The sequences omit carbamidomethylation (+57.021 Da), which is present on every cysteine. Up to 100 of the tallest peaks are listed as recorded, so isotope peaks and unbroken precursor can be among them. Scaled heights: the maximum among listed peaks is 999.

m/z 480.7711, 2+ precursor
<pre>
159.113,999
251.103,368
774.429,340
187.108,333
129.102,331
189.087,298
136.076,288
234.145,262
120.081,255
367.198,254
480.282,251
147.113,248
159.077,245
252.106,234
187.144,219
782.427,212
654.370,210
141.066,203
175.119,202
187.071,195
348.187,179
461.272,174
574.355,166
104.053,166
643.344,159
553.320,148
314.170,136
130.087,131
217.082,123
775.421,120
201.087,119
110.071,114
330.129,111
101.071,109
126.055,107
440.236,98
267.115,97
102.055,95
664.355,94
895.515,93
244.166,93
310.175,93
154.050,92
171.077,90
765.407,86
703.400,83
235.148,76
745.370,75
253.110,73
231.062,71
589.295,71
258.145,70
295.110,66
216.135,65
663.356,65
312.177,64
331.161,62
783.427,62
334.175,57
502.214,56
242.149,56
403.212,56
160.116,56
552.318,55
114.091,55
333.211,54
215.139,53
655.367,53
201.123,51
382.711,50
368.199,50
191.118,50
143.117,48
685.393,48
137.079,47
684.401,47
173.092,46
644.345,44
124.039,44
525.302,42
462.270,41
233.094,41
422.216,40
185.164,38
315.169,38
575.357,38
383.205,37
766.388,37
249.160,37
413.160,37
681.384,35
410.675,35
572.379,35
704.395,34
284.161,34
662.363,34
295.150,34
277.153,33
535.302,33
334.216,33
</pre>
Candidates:
* SVAEILNSK (probable, 95%)
* VSAIELNSK (outside chance, 5%)
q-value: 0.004; Precursor neutral mass: 959.528 Da; Residues the ladder does not order: S1-V2
Assigned peaks (top candidate):
102.055 Imm-E
129.102 y1-H2O+
130.087 y1-NH3+
147.113 y1+
159.113 a2+
160.116 a2+ iso1
187.108 b2+
216.135 y2-H2O+
234.145 y2+
235.148 y2+ iso1
258.145 b3+
314.170 int. AEI
315.169 int. LNS
331.161 y3-NH3+
348.187 y3+
461.272 y4+
574.355 y5+
575.357 y5+ iso1
685.393 y6-H2O+
703.400 y6+
774.429 y7+

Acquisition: The biological material was derived from Dreissena rostriformis bugensis. Conditions of this sample: material: digestive gland. The protease here was trypsin. Instrument of acquisition: Q Exactive HF-X.